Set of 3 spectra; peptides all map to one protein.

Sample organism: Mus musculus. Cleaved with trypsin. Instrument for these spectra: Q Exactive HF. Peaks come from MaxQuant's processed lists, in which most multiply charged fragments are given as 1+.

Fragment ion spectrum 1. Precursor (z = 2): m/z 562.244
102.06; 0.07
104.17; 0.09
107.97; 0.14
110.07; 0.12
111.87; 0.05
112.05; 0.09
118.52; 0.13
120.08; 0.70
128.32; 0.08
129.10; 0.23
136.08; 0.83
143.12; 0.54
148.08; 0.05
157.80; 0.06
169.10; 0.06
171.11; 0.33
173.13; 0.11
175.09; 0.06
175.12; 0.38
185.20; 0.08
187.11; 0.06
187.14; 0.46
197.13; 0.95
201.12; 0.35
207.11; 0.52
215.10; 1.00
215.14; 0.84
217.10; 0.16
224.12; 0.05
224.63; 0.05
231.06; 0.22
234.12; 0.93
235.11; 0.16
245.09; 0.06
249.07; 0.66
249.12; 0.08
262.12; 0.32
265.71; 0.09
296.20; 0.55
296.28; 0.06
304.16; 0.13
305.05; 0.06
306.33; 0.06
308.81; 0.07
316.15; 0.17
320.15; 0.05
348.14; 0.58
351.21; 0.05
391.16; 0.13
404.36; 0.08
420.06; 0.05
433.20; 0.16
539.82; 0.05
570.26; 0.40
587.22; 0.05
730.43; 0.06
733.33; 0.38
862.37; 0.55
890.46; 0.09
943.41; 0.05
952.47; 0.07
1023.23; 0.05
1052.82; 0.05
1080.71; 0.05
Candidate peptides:
- NFEYHEER	99%
Labelled peaks: 102.06 is immonium E, 110.07 is immonium H, 120.08 is immonium F, 136.08 is immonium Y, 175.12 is y1, 234.12 is a2, 245.09 is b2-17, 262.12 is b2, 304.16 is y2, 391.16 is b3, 433.20 is y3, 570.26 is y4, 733.33 is y5, 862.37 is y6

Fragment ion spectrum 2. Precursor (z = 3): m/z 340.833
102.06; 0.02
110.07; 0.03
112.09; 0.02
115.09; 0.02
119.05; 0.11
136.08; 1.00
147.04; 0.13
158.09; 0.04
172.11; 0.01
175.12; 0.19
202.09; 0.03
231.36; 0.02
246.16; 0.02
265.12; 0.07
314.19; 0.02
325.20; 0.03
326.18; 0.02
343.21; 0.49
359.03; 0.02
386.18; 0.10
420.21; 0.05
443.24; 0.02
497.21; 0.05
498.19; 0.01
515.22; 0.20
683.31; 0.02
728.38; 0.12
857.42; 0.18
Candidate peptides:
- YENRDPAR	99%
Labelled peaks: 102.06 is immonium E, 112.09 is immonium R-17, 136.08 is immonium Y, 158.09 is y1-17, 172.11 is y3(2+), 175.12 is y1, 246.16 is y2, 265.12 is a2, 325.20 is y3-18, 326.18 is y3-17, 343.21 is y3, 386.18 is NRD internal, 420.21 is y7-18(2+), 515.22 is ENRD internal, 728.38 is y6, 857.42 is y7

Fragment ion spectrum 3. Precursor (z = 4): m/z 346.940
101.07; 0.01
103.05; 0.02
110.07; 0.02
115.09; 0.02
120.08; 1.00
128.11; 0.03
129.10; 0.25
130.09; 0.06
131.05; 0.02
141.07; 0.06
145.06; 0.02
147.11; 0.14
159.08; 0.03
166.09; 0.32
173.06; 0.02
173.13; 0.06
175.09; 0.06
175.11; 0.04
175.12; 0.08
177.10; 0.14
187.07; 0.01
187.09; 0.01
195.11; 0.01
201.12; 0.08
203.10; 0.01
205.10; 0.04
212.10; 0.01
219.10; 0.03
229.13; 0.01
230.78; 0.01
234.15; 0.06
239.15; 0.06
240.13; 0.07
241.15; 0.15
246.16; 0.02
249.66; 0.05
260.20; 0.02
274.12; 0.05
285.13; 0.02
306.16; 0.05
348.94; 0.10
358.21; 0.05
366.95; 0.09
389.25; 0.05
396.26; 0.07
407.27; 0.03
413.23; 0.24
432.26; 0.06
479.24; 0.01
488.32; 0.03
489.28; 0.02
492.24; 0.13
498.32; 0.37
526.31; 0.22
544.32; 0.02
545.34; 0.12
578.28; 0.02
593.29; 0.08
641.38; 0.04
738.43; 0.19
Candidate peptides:
- ADGFQKPPHFIK	99%
Labelled peaks: 101.07 is immonium Q, 110.07 is immonium H, 120.08 is immonium F, 129.10 is y1-18, 130.09 is y1-17, 147.11 is y1, 159.08 is a2, 187.07 is b2, 260.20 is y2, 407.27 is y3, 479.24 is PPHF internal, 489.28 is y8-17(2+), 526.31 is y4-18, 544.32 is y4, 641.38 is y5, 738.43 is y6

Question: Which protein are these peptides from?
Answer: BCLAF1 and THRAP3 family member 3 (Bclaf3, A2AG58).

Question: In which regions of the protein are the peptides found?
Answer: NFEYHEER (22-29), YENRDPAR (245-252), ADGFQKPPHFIK (611-622).

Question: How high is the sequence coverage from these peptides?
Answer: That is 28 of 752 residues, so 4%.